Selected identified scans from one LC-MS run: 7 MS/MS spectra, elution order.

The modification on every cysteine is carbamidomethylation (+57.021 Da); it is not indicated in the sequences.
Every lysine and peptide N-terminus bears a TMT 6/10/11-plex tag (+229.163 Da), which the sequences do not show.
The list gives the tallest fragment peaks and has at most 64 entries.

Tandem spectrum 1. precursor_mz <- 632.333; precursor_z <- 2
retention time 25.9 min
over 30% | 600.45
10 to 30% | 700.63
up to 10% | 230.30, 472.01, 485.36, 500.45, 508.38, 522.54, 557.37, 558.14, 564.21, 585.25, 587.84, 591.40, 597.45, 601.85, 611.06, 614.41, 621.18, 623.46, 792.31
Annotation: 564.21 [y5], 472.01 [b2 +LE], 700.63 [b4 +LD], 623.46 [prec-H2O²⁺]
Interpretation: LELDGGQM[+15.9949]R
Confidence: probable
Share of listed intensity explained: 20%; Bond coverage: 2 of 8; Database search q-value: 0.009

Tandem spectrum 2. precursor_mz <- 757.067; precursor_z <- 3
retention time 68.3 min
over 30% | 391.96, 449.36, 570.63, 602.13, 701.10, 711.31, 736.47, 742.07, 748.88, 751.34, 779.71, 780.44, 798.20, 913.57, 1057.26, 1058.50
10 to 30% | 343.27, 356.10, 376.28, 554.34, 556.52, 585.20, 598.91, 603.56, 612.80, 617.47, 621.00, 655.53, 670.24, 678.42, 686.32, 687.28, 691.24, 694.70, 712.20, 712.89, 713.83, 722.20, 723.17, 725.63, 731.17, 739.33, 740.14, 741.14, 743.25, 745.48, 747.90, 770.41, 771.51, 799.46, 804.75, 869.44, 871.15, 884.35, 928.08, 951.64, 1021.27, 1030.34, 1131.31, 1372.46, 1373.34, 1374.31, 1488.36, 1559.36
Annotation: 711.31 [y7], 798.20 [y8 +S], 869.44 [y9 +A], 1372.46 [y13], 343.27 [b1 +L], 391.96 [b5²⁺], 449.36 [b6²⁺ +D], 621.00 [b9²⁺ +LET], 701.10 [b10²⁺ +C], 736.47 [b11²⁺ +A], 779.71 [b12²⁺ +S], 570.63 [b8²⁺ or b3], 751.34 [prec-H2O³⁺], 712.20 [y7 iso1]
Interpretation: LARPDDLETCASPPTLAGR
Confidence: confident
Share of listed intensity explained: 34%; Bond coverage: 7 of 18; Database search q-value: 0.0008; From protein: Leucine-rich repeat and fibronectin type-III domain-containing protein 4 (Lrfn4, Q80XU8)

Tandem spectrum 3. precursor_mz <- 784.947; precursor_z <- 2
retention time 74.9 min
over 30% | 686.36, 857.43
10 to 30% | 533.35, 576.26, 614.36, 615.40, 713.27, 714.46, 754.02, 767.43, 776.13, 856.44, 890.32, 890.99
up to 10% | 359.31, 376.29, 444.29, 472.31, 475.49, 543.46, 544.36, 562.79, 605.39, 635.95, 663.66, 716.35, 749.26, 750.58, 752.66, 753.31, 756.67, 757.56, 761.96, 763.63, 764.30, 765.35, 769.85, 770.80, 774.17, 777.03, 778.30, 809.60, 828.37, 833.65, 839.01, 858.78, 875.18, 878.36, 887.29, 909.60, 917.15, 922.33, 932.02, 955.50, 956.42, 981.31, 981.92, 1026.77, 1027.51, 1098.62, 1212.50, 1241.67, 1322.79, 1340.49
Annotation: 533.35 [y5], 856.44 [y8 +PPE], 955.50 [y9 +V], 359.31 [b1 +E], 472.31 [b2 +L], 543.46 [b3 +A], 614.36 [b4 +A], 713.27 [b5 +V], 444.29 [a2], 776.13 [prec-H2O²⁺], 615.40 [b4 iso1]
Interpretation: ELAAVPPELTGSR
Confidence: confident
Share of listed intensity explained: 21%; Bond coverage: 6 of 12; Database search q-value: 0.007

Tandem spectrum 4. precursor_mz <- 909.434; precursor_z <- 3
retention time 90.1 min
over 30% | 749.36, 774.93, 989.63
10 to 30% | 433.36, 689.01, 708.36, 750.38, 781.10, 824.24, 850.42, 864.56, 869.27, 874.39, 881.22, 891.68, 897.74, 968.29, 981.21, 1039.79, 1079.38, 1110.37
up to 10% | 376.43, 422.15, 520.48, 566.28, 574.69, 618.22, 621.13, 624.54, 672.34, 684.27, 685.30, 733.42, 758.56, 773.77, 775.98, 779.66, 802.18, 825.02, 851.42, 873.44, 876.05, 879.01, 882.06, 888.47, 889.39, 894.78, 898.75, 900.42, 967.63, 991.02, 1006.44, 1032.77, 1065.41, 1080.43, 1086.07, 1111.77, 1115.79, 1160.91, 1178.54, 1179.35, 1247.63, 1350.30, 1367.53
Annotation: 749.36 [y6], 864.56 [y7 +D], 1079.38 [y9 +NT], 1178.54 [y10 +V], 574.69 [b7²⁺], 1247.63 [b8 +V], 689.01 [b9²⁺ +E], 774.93 [b11²⁺ +GD], 824.24 [b12²⁺ +V], 881.22 [b13²⁺ +N], 989.63 [b15²⁺ +TD], 708.36 [b10-H2O²⁺], 750.38 [y6 iso1], 1080.43 [y9 iso1]
Interpretation: REVCSWTVEGDVNTDPWAGYR
Confidence: probable
Share of listed intensity explained: 45%; Bond coverage: 8 of 20; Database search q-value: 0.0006; From protein: Methionine aminopeptidase 1 (Metap1, Q8BP48)

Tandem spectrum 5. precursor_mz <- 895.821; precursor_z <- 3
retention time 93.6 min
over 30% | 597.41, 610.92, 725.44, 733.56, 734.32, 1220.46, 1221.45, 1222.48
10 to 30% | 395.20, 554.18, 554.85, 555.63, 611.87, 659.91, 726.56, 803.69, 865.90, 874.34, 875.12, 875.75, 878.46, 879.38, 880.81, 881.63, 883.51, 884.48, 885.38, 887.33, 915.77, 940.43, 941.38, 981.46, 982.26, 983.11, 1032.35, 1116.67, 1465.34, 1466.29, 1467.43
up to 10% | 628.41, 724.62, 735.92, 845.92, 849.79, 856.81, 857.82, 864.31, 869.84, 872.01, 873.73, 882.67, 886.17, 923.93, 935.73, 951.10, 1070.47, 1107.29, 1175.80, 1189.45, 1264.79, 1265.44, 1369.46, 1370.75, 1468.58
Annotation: 628.41 [y6], 725.44 [y7 +P], 940.43 [y9 +TN], 733.56 [y14²⁺], 395.20 [b3²⁺ +KSD], 1107.29 [b6 +CTG], 554.18 [b6²⁺], 610.92 [b7²⁺ +L], 873.73 [b12²⁺], 923.93 [b13²⁺ +T], 981.46 [b14²⁺ +N], 1032.35 [b5-H2O], 864.31 [b12-H2O²⁺], 1220.46 [b7 or b19²⁺], 726.56 [y7 iso1]
Interpretation: KSDCTGLPPSMLTNPATPLAR
Confidence: probable
Share of listed intensity explained: 32%; Bond coverage: 7 of 20; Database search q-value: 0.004; From protein: PiggyBac transposable element-derived protein 5 (Pgbd5, D3YZI9)

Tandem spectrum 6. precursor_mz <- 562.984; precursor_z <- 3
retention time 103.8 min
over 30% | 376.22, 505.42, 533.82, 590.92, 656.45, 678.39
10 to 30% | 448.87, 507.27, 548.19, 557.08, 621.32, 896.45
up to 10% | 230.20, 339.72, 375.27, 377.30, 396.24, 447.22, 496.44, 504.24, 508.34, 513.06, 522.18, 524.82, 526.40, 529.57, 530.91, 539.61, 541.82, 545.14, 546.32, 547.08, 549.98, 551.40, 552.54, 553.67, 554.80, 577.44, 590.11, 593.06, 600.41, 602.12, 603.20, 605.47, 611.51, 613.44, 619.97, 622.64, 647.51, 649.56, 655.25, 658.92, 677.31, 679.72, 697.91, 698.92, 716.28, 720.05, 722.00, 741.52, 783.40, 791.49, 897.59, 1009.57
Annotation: 376.22 [y1 +K], 507.27 [y2 +M], 621.32 [y4 +GG], 678.39 [y5 +G], 791.49 [y6 +L], 396.24 [y6²⁺], 783.40 [b5], 896.45 [b6 +L], 448.87 [b6²⁺], 1009.57 [b7 +L], 505.42 [b7²⁺], 533.82 [b8²⁺ +G], 590.92 [b10²⁺ +GG], 656.45 [b11²⁺ +M], 553.67 [b9-H2O²⁺ or b9-NH3²⁺], 557.08 [prec-H2O³⁺], 377.30 [y1 iso1], 508.34 [y2 iso1], 897.59 [b6 iso1]
Interpretation: ATMSYLLGGGMK
Confidence: confident
Share of listed intensity explained: 80%; Bond coverage: 6 of 11; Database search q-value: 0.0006

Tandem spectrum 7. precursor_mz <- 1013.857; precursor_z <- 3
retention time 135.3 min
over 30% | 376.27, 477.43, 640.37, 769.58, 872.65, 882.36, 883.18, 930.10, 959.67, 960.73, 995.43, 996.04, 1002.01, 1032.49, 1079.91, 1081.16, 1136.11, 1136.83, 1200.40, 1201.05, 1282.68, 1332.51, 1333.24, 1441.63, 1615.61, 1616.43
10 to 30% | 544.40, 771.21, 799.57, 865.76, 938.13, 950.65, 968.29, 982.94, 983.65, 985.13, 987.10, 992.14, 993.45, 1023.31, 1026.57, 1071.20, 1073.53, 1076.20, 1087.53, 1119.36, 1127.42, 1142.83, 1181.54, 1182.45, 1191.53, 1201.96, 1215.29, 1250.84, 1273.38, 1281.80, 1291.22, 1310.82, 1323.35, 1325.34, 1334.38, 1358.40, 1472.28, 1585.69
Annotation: 376.27 [y1 +K], 477.43 [y2 +T], 640.37 [y3 +Y], 882.36 [y5 +LE], 995.43 [y6 +I], 1181.54 [y8 +GE], 1310.82 [y9 +E], 544.40 [b2 +QW], 872.65 [b5 +NLT], 959.67 [b6 +S], 865.76 [b13²⁺], 930.10 [b14²⁺ +E], 1023.31 [b16²⁺ +GE], 1079.91 [b17²⁺ +I], 1136.11 [b18²⁺ +L], 1200.40 [b19²⁺ +E], 1332.51 [b21²⁺ +YT], 983.65 [y15-H2O²⁺], 799.57 [b12-H2O²⁺], 1273.38 [b20-H2O²⁺], 769.58 [y4 or y11²⁺], 1191.53 [y19²⁺ or b19-H2O²⁺], 960.73 [b6 iso1], 1182.45 [y8 iso1]
Interpretation: QWNLTSPSEETLNEGEILEYTK
Confidence: confident
Share of listed intensity explained: 49%; Bond coverage: 11 of 21; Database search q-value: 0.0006; From protein: Calmodulin-regulated spectrin-associated protein 2 (Camsap2, Q8C1B1)

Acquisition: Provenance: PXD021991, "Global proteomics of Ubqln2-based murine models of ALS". Organisms in this study: Homo sapiens and Mus musculus. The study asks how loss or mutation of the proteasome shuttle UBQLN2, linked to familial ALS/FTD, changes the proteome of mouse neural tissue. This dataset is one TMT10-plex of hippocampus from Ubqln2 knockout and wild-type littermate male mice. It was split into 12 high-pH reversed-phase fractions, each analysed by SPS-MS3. Sample details: material: hippocampus; tmt channels: Ubqln2 knockout and wild type littermates mixed; method: TMT10-plex SPS-MS3, Orbitrap Fusion; fraction: 2. Digest: trypsin. Fragment ions were generated by CID. Low-resolution MS/MS; allow 0.5 m/z on fragment masses.